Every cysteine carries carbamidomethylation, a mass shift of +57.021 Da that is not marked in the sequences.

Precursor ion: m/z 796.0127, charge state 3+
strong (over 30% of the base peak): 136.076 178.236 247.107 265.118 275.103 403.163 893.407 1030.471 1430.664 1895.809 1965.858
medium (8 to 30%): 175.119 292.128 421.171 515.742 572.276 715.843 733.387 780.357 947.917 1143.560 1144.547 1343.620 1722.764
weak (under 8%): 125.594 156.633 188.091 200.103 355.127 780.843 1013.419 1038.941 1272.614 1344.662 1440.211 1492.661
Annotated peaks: 175.119 (y1), 733.387 (y5), 893.407 (y6), 1030.471 (y7), 515.742 (y7 2+), 1143.560 (y8), 572.276 (y8 2+), 1272.614 (y9), 1343.620 (y10), 1430.664 (y11), 715.843 (y11 2+), 780.357 (y12 2+), 1722.764 (y13), 947.917 (y15 2+), 1965.858 (y16), 421.171 (b3), 1013.419 (b17 2+), 1038.941 (y17-NH3 2+), 275.103 (b2-H2O), 403.163 (b3-H2O), 265.118 (a2), 200.103 (int(QA)), 292.128 (int(YQ)), 136.076 (imm. Y)
Plausible peptides:
- EYQAGDYESAELHCMQLWR (confident)
Matched intensity: 78%
Measured neutral mass: 2385.016 Da
Residues whose order the peaks leave open: E1-Q3, G5-D6, M15-L17

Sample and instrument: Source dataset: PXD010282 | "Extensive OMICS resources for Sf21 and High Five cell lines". The study's record names Spodoptera frugiperda and Trichoplusia ni. The sample: strain: High Five; material: cells; extract: tryptic peptides, high pH reversed-phase prefractionated; method: MaxQuant Andromeda peak list, HCD FTMS. Digestion of the proteins employed trypsin. Note that fragments of known charge are reported as if singly charged.